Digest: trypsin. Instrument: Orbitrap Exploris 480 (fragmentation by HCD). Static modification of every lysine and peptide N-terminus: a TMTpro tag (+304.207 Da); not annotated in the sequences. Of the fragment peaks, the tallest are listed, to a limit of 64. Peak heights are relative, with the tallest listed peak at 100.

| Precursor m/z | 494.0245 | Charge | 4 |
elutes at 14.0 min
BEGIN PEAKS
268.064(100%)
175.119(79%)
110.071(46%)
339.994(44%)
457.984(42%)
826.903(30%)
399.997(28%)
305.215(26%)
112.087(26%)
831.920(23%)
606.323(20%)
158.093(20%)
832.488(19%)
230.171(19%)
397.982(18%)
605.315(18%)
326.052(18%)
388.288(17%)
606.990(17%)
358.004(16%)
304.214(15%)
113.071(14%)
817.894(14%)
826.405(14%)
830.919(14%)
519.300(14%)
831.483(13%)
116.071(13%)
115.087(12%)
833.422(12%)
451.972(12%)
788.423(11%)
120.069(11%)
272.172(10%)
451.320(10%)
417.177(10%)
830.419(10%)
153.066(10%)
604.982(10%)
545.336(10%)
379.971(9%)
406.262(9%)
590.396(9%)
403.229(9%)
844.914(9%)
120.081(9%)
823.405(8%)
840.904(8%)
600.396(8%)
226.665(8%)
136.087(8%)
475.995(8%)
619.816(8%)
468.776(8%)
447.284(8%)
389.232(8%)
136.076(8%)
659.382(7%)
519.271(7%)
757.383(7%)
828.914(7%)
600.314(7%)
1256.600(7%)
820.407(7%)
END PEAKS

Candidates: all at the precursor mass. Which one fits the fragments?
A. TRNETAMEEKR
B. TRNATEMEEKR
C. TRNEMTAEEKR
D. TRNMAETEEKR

C.

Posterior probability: 99%
Matched peaks: 175.119 (y1 +R), 304.214 (y2²⁺ +K), 468.776 (y5²⁺ +AEE), 519.300 (y6²⁺ +T), 406.262 (b1 +T), 403.229 (b4²⁺ +RNE), 519.271 (b6²⁺ +MT), 158.093 (y1-NH3), 590.396 (y2-NH3), 545.336 (b2-NH3), 659.382 (b3-NH3), 788.423 (b4-NH3), 112.087 (Imm-R-NH3), 305.215 (whole tag)